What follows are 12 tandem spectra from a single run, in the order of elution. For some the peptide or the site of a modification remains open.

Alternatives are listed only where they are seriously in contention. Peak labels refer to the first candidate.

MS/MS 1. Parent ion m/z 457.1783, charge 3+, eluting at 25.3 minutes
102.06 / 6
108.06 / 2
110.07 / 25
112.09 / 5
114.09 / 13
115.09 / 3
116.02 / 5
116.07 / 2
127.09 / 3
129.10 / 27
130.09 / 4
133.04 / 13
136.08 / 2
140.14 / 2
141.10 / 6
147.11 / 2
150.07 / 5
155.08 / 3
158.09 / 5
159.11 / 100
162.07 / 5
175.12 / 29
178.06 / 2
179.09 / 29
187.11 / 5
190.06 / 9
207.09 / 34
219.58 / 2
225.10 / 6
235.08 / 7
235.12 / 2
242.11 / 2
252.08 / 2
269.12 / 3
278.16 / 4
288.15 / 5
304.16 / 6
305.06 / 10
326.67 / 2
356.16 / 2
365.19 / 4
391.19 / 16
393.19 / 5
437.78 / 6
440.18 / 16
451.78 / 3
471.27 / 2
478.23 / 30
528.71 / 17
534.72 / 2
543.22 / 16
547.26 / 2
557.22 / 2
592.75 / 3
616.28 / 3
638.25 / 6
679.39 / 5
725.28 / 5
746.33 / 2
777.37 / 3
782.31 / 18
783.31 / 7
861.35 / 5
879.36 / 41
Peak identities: 175.12 = y1 | 304.16 = y2 | 391.19 = y3 | 478.23 = y4 | 638.25 = y5 | 725.28 = y6 | 782.31 = y7 | 879.36 = y8 | 440.18 = y8++ | 187.11 = b2 | 158.09 = y1-NH3 | 861.35 = y8-H2O | 543.22 = y10-H3PO4++ | 592.75 = y11-H3PO4++ | 393.19 = b4-H3PO4 | 547.26 = b6-H3PO4 | 159.11 = a2 | 127.09 = int PG-CO | 155.08 = int PG | 235.12 = int HP | 242.11 = int PGS | 305.06 = int S(+79.97)H | 102.06 = immonium E | 110.07 = immonium H | 112.09 = immonium R-NH3 | 133.04 = immonium C(cam)
Proposed peptide: SVS(+79.97)HPGSC(+57.02)SSER, 99%

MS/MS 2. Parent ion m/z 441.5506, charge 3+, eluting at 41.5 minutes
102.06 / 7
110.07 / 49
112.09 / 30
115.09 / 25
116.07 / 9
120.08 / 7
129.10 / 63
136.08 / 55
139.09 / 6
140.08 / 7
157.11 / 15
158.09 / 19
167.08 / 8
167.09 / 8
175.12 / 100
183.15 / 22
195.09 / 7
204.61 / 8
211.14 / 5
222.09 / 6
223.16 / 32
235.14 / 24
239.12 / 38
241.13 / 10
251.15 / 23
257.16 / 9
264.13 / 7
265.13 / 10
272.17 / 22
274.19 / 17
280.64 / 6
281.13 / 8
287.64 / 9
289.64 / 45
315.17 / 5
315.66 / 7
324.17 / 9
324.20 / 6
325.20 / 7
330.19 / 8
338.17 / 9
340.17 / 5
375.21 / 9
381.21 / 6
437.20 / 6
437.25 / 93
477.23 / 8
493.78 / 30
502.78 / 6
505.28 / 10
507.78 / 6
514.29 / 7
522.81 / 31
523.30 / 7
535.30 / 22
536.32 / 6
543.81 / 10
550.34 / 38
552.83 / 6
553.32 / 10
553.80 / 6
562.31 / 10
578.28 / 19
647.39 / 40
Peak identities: 175.12 = y1 | 274.19 = y2 | 437.25 = y3 | 550.34 = y4 | 647.39 = y5 | 324.20 = y5++ | 239.12 = b2 | 157.11 = y1-H2O | 158.09 = y1-NH3 | 257.16 = y2-NH3 | 493.78 = y8-H3PO4++ | 562.31 = y9-H3PO4++ | 578.28 = b5-H3PO4 | 289.64 = b5-H3PO4++ | 338.17 = b6-H3PO4++ | 183.15 = int PL-CO | 211.14 = int PL | 110.07 = immonium H | 112.09 = immonium R-NH3 | 136.08 = immonium Y
Proposed peptide: THRNS(+79.97)PLYVR, 98%

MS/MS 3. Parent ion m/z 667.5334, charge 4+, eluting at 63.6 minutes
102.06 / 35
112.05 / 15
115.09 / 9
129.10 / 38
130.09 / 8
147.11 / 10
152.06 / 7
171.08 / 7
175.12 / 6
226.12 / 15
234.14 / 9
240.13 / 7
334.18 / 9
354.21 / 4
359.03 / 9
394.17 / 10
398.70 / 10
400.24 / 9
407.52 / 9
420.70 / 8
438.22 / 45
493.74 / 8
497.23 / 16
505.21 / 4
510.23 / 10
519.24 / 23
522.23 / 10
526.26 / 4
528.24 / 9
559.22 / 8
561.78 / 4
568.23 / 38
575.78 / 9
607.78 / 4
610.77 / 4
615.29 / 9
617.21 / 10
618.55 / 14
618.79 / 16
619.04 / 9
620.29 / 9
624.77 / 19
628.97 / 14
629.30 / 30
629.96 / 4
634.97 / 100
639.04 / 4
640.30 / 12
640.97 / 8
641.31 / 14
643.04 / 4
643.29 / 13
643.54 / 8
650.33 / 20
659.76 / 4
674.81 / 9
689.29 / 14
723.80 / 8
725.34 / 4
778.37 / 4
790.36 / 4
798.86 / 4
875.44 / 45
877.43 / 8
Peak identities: 147.11 = y1 | 234.14 = y2 | 394.17 = y3 | 522.23 = y4 | 650.33 = y5 | 778.37 = y6 | 875.44 = y7 | 438.22 = y7++ | 400.24 = b3 | 617.21 = b10++ | 129.10 = y1-H2O | 130.09 = y1-NH3 | 505.21 = y4-NH3 | 493.74 = y8-H2O++ | 334.18 = b6-H3PO4++ | 398.70 = b7-H3PO4++ | 568.23 = b10-H3PO4++ | 624.77 = b11-H3PO4++ | 689.29 = b12-H3PO4++ | 643.04 = parent-H3PO4++++ | 354.21 = int PQK | 102.06 = immonium E | 643.29 = parent-H3PO4++++ iso1
Proposed peptide: RSRPTS(+79.97)EGS(+79.97)DIESTEPQKQC(+57.02)SK, 65%; alternatively RSRPT(+79.97)SEGS(+79.97)DIESTEPQKQC(+57.02)SK, 25%

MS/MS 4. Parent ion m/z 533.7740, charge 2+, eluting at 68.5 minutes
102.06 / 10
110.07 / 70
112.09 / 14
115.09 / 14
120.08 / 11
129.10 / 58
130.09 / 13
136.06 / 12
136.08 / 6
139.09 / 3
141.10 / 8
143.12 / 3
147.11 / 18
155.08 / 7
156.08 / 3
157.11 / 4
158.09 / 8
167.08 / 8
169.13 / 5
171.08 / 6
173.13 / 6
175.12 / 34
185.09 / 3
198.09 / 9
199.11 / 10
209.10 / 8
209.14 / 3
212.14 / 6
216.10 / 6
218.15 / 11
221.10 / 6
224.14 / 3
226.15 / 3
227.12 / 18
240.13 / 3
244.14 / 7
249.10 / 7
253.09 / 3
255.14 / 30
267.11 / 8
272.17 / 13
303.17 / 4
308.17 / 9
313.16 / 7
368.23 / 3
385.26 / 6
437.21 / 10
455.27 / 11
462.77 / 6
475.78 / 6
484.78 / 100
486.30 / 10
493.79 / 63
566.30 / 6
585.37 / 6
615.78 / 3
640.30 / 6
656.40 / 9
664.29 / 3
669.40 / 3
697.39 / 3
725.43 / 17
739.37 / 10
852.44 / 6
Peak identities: 175.12 = y1 | 272.17 = y2 | 385.26 = y3 | 486.30 = y4 | 585.37 = y5 | 656.40 = y6 | 244.14 = b2 | 157.11 = y1-H2O | 158.09 = y1-NH3 | 255.14 = y2-NH3 | 368.23 = y3-NH3 | 725.43 = y7-H3PO4 | 227.12 = b2-NH3 | 313.16 = b3-H3PO4 | 664.29 = b6-H2O | 697.39 = b7-H3PO4 | 484.78 = parent-H3PO4++ | 112.09 = immonium R-NH3
Proposed peptide: SRS(+79.97)AVTLPR, 99%

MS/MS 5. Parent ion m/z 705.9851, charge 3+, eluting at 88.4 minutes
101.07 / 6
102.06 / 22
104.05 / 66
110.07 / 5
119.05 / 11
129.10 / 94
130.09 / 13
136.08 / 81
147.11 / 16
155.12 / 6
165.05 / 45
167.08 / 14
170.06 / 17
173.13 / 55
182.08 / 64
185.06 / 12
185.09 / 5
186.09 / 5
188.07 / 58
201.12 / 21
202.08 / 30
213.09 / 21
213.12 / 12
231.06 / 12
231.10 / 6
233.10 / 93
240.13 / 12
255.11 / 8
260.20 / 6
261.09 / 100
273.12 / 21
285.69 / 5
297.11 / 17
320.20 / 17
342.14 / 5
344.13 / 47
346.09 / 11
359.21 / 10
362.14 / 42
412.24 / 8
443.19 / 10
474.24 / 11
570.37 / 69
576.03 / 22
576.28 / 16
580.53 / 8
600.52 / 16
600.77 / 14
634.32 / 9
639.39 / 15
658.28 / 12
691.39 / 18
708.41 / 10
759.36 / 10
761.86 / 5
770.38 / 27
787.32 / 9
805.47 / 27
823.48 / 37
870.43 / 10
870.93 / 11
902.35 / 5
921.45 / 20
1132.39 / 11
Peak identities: 147.11 = y1 | 260.20 = y2 | 570.37 = y5 | 285.69 = y5++ | 921.45 = y8 | 261.09 = b2 | 362.14 = b3 | 129.10 = y1-H2O | 130.09 = y1-NH3 | 639.39 = y6-H3PO4 | 320.20 = y6-H3PO4++ | 823.48 = y8-H3PO4 | 412.24 = y8-H3PO4++ | 344.13 = b3-H2O | 443.19 = b4-H2O | 233.10 = a2 | 255.11 = int SNA-H2O | 273.12 = int SNA | 102.06 = immonium E | 104.05 = immonium M
Proposed peptide: METVSNASSSSNPSS(+79.97)PGRIK, 90%

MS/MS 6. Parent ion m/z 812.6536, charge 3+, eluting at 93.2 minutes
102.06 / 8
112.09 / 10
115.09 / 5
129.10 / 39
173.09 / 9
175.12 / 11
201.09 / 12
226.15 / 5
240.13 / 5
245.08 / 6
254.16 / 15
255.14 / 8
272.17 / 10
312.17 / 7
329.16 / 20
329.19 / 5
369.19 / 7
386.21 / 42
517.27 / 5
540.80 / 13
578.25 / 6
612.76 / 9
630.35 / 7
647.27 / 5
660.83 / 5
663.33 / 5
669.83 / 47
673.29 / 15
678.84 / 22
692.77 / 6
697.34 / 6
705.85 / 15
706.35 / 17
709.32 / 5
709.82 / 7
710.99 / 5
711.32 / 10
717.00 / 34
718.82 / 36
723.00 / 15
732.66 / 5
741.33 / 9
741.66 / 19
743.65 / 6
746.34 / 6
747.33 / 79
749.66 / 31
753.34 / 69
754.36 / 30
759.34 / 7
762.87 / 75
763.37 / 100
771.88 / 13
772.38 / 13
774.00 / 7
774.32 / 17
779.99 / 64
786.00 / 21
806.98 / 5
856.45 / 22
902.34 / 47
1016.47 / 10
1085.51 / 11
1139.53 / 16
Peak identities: 175.12 = y1 | 272.17 = y2 | 329.19 = y3 | 517.27 = y5 | 630.35 = y6 | 856.45 = y8 | 1016.47 = y9 | 718.82 = y12++ | 329.16 = b3 | 673.29 = b6 | 254.16 = y2-H2O | 255.14 = y2-NH3 | 312.17 = y3-NH3 | 1085.51 = y10-H3PO4 | 669.83 = y12-H3PO4++ | 709.82 = y12-H2O++ | 753.34 = y13-H3PO4++ | 902.34 = b8-H3PO4 | 578.25 = b10-H3PO4++ | 779.99 = parent-H3PO4+++ | 806.98 = parent-NH3+++ | 102.06 = immonium E | 112.09 = immonium R-NH3
Proposed peptide: RGDSQEC(+57.02)S(+79.97)PRS(+79.97)C(+57.02)PELTSGPR, 99%

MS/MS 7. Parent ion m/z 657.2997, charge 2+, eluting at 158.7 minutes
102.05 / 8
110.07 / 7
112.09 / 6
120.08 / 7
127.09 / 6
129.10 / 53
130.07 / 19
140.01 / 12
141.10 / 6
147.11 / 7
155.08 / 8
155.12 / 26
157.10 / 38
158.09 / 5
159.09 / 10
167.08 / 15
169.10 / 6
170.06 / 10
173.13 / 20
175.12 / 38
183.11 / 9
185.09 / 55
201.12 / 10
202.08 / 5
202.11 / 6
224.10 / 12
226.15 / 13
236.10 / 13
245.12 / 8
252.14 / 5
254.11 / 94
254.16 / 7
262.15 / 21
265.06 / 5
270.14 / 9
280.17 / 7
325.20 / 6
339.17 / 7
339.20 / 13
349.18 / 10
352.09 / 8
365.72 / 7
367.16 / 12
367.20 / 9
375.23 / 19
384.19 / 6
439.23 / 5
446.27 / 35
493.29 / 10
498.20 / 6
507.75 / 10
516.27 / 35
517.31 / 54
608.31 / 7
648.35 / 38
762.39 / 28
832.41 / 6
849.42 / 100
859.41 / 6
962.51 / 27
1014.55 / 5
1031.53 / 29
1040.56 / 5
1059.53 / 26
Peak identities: 175.12 = y1 | 262.15 = y2 | 375.23 = y3 | 446.27 = y4 | 517.31 = y5 | 648.35 = y6 | 762.39 = y7 | 849.42 = y8 | 962.51 = y9 | 185.09 = b2 | 352.09 = b3 | 158.09 = y1-NH3 | 245.12 = y2-NH3 | 1031.53 = y10-H3PO4 | 516.27 = y10-H3PO4++ | 167.08 = b2-H2O | 254.11 = b3-H3PO4 | 367.20 = b4-H3PO4 | 157.10 = a2 | 608.31 = parent-H3PO4++ | 173.13 = int IS-CO | 183.11 = int IS-H2O | 201.12 = int IS | 202.08 = int SN | 265.06 = int PS(+79.97) | 112.09 = immonium R-NH3
Proposed peptide: SPS(+79.97)ISNMAALSR, 98%

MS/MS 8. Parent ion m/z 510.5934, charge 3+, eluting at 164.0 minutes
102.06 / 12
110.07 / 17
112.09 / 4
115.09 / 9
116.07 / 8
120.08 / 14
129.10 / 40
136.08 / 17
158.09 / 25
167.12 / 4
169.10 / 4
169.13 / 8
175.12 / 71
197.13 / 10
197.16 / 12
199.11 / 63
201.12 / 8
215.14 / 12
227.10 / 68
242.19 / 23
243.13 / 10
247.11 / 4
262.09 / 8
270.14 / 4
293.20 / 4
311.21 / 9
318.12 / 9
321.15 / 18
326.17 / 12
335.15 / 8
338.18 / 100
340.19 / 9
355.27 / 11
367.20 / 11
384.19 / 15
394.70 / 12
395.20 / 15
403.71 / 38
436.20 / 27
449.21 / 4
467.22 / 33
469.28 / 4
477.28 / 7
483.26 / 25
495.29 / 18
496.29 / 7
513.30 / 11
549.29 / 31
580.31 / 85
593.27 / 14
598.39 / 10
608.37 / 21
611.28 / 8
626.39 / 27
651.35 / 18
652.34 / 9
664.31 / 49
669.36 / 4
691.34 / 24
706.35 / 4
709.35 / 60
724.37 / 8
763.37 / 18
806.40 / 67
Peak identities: 175.12 = y1 | 338.18 = y2 | 467.22 = y3 | 580.31 = y4 | 709.35 = y5 | 806.40 = y6 | 403.71 = y6++ | 242.19 = b2 | 611.28 = b5 | 724.37 = b6 | 158.09 = y1-NH3 | 321.15 = y2-NH3 | 449.21 = y3-H2O | 691.34 = y5-H2O | 394.70 = y6-H2O++ | 311.21 = b3-H3PO4 | 247.11 = b4-NH3++ | 513.30 = b5-H3PO4 | 593.27 = b5-H2O | 626.39 = b6-H3PO4 | 706.35 = b6-H2O | 199.11 = int PE-CO | 215.14 = int TL | 227.10 = int PE | 243.13 = int EI | 340.19 = int LPE | 102.06 = immonium E | 112.09 = immonium R-NH3 | 136.08 = immonium Y
Proposed peptide: KLS(+79.97)TTLPEIEYR, 85%; alternatively KLST(+79.97)TLPEIEYR, 10%
Probable second peptide in the scan: VPTANVSVVDLTC(+57.02)R/3 at m/z 510.94, with 197.13 = b2 | 335.15 = y2 | 436.20 = y3 | 483.26 = b5 | 664.31 = y5 | 669.36 = b7 | 763.37 = y6

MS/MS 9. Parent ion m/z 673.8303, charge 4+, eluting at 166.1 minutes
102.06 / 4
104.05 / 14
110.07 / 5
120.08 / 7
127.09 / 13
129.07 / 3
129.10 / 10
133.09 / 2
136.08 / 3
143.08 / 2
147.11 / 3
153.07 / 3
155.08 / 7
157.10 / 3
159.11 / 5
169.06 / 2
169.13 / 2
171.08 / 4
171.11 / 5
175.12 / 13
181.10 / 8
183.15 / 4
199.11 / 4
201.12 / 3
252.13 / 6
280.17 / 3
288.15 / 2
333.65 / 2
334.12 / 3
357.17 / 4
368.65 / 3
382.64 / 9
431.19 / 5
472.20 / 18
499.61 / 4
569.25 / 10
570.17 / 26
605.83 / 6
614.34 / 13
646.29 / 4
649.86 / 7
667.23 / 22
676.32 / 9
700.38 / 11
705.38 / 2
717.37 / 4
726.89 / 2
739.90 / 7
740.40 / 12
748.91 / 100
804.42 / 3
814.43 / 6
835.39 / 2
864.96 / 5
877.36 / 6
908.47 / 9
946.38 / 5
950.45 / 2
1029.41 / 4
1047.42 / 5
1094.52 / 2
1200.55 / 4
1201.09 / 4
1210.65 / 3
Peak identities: 175.12 = y1 | 676.32 = y5 | 804.42 = y6 | 614.34 = y10++ | 649.86 = y11++ | 700.38 = y12++ | 748.91 = y13++ | 499.61 = y13+++ | 814.43 = y14++ | 864.96 = y15++ | 908.47 = y16++ | 288.15 = b2 | 570.17 = b4 | 667.23 = b5 | 334.12 = b5++ | 382.64 = b6++ | 877.36 = b7 | 1210.65 = y10-NH3 | 605.83 = y10-NH3++ | 739.90 = y13-H2O++ | 740.40 = y13-NH3++ | 357.17 = b3-H3PO4 | 472.20 = b4-H3PO4 | 569.25 = b5-H3PO4 | 333.65 = b6-H3PO4++ | 946.38 = b8-H2O | 1047.42 = b9-H2O | 127.09 = int PG-CO | 155.08 = int PG | 171.11 = int GL | 181.10 = int PT-H2O | 199.11 = int PT | 201.12 = int LS | 431.19 = int TMPT | 104.05 = immonium M | 120.08 = immonium F
Proposed peptide: RMS(+79.97)DPPLSTMPTAPGLRKPPC(+57.02)FR, 99%

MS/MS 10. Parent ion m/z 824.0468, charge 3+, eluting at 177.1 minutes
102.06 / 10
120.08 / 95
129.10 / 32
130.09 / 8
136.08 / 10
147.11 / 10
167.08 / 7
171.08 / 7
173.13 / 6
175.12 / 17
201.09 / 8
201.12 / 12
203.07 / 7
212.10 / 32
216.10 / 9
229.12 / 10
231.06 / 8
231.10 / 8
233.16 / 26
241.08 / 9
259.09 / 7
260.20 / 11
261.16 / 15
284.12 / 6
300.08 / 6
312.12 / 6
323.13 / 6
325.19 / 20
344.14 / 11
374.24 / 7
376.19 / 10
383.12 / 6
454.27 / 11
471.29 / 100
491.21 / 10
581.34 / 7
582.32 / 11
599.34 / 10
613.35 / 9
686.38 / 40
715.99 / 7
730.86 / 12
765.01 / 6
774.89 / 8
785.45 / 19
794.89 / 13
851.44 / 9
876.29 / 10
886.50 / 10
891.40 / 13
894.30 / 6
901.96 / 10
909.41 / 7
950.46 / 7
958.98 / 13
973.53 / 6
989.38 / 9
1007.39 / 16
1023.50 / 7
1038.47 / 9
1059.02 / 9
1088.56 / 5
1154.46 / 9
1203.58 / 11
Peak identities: 147.11 = y1 | 260.20 = y2 | 374.24 = y3 | 471.29 = y4 | 686.38 = y6 | 785.45 = y7 | 886.50 = y8 | 973.53 = y9 | 1088.56 = y10 | 1203.58 = y11 | 894.30 = b7 | 1007.39 = b8 | 1154.46 = b9 | 129.10 = y1-H2O | 130.09 = y1-NH3 | 454.27 = y4-NH3 | 582.32 = y5-NH3 | 876.29 = b7-H2O | 909.41 = b8-H3PO4 | 989.38 = b8-H2O | 173.13 = int TV-CO | 201.12 = int TV | 203.07 = int DS | 212.10 = int PN | 216.10 = int SQ | 229.12 = int LD | 231.06 = int DD | 233.16 = int IF-CO | 261.16 = int IF | 325.19 = int PNL | 344.14 = int LDD | 376.19 = int FLD | 491.21 = int FLDD | 120.08 = immonium F | 136.08 = immonium Y
Proposed peptide: KYSS(+79.97)C(+57.02)STIFLDDSTVSQPNLK, 35%; alternatively KYS(+79.97)SC(+57.02)STIFLDDSTVSQPNLK, 30%; alternatively KY(+79.97)SSC(+57.02)STIFLDDSTVSQPNLK, 20%; alternatively KYSSC(+57.02)S(+79.97)TIFLDDSTVSQPNLK, 15%

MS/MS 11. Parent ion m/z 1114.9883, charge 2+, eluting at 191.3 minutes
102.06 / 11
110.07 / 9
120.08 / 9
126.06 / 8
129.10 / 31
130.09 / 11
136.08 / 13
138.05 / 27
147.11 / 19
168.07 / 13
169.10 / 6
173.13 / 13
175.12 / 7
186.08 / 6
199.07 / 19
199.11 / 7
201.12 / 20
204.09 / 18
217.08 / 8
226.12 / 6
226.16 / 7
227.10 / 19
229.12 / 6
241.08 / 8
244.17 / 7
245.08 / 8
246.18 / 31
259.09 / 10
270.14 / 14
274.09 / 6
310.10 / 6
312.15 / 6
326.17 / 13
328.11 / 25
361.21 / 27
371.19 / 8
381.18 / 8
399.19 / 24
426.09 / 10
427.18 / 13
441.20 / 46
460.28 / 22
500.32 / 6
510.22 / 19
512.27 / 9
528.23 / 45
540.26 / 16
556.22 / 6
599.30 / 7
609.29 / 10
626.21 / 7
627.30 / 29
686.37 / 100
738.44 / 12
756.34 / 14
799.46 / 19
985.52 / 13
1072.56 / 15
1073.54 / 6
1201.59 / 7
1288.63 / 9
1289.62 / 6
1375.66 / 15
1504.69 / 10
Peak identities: 147.11 = y1 | 246.18 = y2 | 361.21 = y3 | 460.28 = y4 | 686.37 = y6 | 799.46 = y7 | 985.52 = y9 | 1072.56 = y10 | 1201.59 = y11 | 1288.63 = y12 | 1375.66 = y13 | 1504.69 = y14 | 201.12 = b2 | 626.21 = b5 | 129.10 = y1-H2O | 130.09 = y1-NH3 | 270.14 = b3-H3PO4 | 399.19 = b4-H3PO4 | 528.23 = b5-H3PO4 | 627.30 = b6-H3PO4 | 756.34 = b7-H3PO4 | 173.13 = a2 | 199.07 = int ES-H2O | 199.11 = int PE-CO | 217.08 = int ES | 227.10 = int PE | 229.12 = int EV | 241.08 = int EE-H2O | 259.09 = int EE | 326.17 = int PEV | 426.09 = int S(+79.97)EE | 441.20 = int PEVD | 540.26 = int PEVDV | 102.06 = immonium E
Proposed peptide: SLS(+79.97)EEVESSESGELPEVDVK, 90%; alternatively S(+79.97)LSEEVESSESGELPEVDVK, 5%

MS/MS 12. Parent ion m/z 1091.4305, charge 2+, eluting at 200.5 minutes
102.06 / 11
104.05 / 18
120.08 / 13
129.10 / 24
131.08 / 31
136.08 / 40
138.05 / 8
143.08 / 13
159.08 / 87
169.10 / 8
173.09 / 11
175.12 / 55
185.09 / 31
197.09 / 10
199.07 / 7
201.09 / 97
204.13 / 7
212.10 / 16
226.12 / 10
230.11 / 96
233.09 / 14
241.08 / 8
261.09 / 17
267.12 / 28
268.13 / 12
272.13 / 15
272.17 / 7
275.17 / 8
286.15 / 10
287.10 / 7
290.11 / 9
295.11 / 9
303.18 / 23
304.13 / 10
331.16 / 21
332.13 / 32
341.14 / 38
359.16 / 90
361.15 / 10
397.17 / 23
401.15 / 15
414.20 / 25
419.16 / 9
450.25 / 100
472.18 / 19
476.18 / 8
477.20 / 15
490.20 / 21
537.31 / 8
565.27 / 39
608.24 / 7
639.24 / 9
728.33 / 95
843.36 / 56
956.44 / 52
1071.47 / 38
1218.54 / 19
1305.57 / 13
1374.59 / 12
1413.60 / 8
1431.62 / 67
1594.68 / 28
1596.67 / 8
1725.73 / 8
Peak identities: 175.12 = y1 | 303.18 = y2 | 450.25 = y3 | 565.27 = y4 | 728.33 = y5 | 843.36 = y6 | 956.44 = y7 | 1071.47 = y8 | 1218.54 = y9 | 1305.57 = y10 | 159.08 = b2 | 230.11 = b3 | 359.16 = b4 | 490.20 = b5 | 286.15 = y2-NH3 | 1374.59 = y11-H3PO4 | 1431.62 = y12-H3PO4 | 1594.68 = y13-H3PO4 | 1725.73 = y14-H3PO4 | 212.10 = b3-H2O | 341.14 = b4-H2O | 472.18 = b5-H2O | 131.08 = a2 | 331.16 = a4 | 143.08 = int AA | 173.09 = int AE-CO | 201.09 = int AE | 233.09 = int EM-CO | 261.09 = int EM | 267.12 = int MY-CO | 295.11 = int MY | 332.13 = int AEM | 102.06 = immonium E | 104.05 = immonium M | 120.08 = immonium F | 136.08 = immonium Y
Proposed peptide: SAAEMYGS(+79.97)SFDLDYDFQR, 98%

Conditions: Material from Homo sapiens was analysed. Phosphoproteomics of human multiple myeloma cell lines to study RAS-related signaling. Here two lines, MM.1S and AMO-1, are profiled in three biological replicates each, label-free. Cells lysed in guanidine HCl, trypsin digested, desalted on C18, phosphopeptides enriched by Fe3+-IMAC; nanoLC 3.5 h gradient on C18, Q Exactive Plus, data-dependent HCD, label-free. Sample details: health: multiple myeloma; strain: AMO-1; extract: phosphopeptide enrichment (Fe3+-IMAC). For digestion, trypsin was used. Measured on Q Exactive Plus (HCD).